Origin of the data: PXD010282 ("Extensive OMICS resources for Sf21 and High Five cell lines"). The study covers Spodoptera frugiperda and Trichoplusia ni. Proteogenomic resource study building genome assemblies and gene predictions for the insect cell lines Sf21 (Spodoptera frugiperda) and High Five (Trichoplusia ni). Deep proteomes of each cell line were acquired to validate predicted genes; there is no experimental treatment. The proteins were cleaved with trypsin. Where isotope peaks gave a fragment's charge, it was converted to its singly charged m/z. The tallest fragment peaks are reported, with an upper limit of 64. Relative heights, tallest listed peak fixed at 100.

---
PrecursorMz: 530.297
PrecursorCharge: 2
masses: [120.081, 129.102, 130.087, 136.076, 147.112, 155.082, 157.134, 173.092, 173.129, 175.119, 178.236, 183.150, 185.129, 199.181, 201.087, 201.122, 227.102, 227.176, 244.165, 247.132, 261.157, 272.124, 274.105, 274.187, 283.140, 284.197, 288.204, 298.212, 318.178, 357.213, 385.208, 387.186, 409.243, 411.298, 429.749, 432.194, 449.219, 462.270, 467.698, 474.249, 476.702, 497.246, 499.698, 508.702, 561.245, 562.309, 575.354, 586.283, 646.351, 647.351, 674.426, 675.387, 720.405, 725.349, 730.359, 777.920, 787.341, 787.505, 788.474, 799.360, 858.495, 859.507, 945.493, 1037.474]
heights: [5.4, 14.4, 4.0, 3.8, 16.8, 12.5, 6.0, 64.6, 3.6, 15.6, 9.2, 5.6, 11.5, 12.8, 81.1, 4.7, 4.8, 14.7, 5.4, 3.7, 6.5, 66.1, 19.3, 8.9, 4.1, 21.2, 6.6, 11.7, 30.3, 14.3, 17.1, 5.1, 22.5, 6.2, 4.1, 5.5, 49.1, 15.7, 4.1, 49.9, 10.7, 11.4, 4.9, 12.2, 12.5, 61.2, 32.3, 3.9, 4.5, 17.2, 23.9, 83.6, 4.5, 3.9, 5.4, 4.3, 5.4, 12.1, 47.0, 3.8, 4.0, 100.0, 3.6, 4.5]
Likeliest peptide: AEALILMGNK - 99%
Mods: none | Chemical formula: C46H82N12O14S | Monoisotopic mass: 1058.5794 Da | Matched intensity: 63% | Backbone bonds with an ion: 8 of 9 | Measured neutral mass: 1058.579 Da
Fragment matches:
m/z 129.102: y1-H2O
m/z 130.087: y1-NH3
m/z 147.112: y1
m/z 157.134: internal AL-CO
m/z 173.092: a2
m/z 185.129: internal AL
m/z 199.181: internal LI-CO
m/z 201.087: b2
m/z 227.176: internal LI
m/z 261.157: y2
m/z 272.124: b3
m/z 298.212: internal ALI
m/z 318.178: y3
m/z 357.213: a4
m/z 385.208: b4
m/z 411.298: internal ALIL
m/z 432.194: y4-NH3
m/z 449.219: y4
m/z 562.309: y5
m/z 675.387: y6
m/z 788.474: y7
m/z 859.507: y8